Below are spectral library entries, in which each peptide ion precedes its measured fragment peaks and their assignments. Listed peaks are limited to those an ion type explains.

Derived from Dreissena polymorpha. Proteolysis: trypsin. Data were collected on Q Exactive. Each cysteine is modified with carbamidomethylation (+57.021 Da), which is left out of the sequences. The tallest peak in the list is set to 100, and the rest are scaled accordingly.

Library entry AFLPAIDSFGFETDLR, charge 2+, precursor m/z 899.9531
141.102 33 internal PA-CO
169.097 65 internal PA
175.119 30 y1
183.149 5 internal LP-CO
191.118 58 a2
211.143 6 internal LP
219.112 76 b2
233.163 6 internal FL-CO
261.160 5 internal FL
282.181 26 internal LPA
288.203 100 y2
332.196 7 b3
397.208 34 internal PAID
403.229 5 y3
484.240 4 internal PAIDS
500.287 7 b5
504.276 5 y4
633.314 5 y5
734.356 6 y13^2+
837.408 51 y7
984.481 27 y8
1071.510 59 y9
1169.517 5 y10-NH3
1186.537 74 y10
1299.617 42 y11
1370.663 23 y12
1467.708 77 y13
Assignment confidence: high